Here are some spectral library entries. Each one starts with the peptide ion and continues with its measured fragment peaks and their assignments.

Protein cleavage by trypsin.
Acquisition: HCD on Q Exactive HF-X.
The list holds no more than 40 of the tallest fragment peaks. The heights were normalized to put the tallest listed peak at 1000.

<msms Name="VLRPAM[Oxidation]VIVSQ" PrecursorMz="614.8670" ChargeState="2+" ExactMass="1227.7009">
<masses>101.073 120.083 129.104 130.052 147.079 147.114 175.121 185.167 187.110 199.075 200.142 205.066 213.163 216.101 217.085 234.112 315.171 333.181 342.702 369.266 378.239 392.237 434.782 442.284 448.779 508.778 684.398 755.469 783.466 804.559 832.552 868.556 896.551 903.627 931.622 967.623 995.621 1016.551 1018.656 1082.651</masses>
<heights>33 39 68 248 585 41 33 93 51 80 35 32 59 101 246 1000 51 88 241 90 92 196 114 97 118 36 165 79 426 52 98 122 388 111 160 242 430 39 64 117</heights>
<label>"immonium Q" "" "" "y1-NH3" "y1" "" "" "a2" "int VS" "" "" "" "b2" "y2-H2O" "y2-NH3" "y2" "y3-H2O" "y3" "b6++" "b3" "" "b7++" "" "" "b8++" "" "b6" "a7" "b7" "" "b8-CH4SO" "a8" "b8" "" "b9-CH4SO" "a9" "b9" "" "b10-CH4SO" "b10"</label>
</msms>
Estimated probability: 99%

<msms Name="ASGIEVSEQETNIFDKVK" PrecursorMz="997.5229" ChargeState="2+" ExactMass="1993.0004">
<masses>120.083 129.104 143.120 147.115 171.115 198.090 216.101 246.184 300.159 301.191 309.185 329.186 374.282 387.193 430.236 440.218 458.229 486.260 489.310 529.306 539.290 557.299 629.354 636.381 719.374 768.912 784.919 833.429 863.507 918.487 964.558 988.514 1093.600 1204.634 1221.662 1350.698 1437.740 1536.811 1665.857 1684.943</masses>
<heights>446 110 81 85 51 91 85 63 65 255 1000 143 115 71 79 71 212 61 94 113 65 151 68 144 55 83 63 90 59 95 103 125 108 71 134 116 424 162 115 260</heights>
<label>"immonium F" "y1-H2O" "int GI-CO" "y1" "int GI" "b3-H2O" "b3" "y2" "int GIE" "a4" "" "b4" "y3" "int SGIE" "a5" "b5-H2O" "b5" "" "y4" "a6" "b6-H2O" "b6" "" "y5" "y12++" "y13++" "" "y14++" "y7" "y16++" "y8" "precursor-H2O++" "y9" "y10-NH3" "y10" "y11" "y12" "y13" "y14" ""</label>
</msms>
Estimated probability: 99%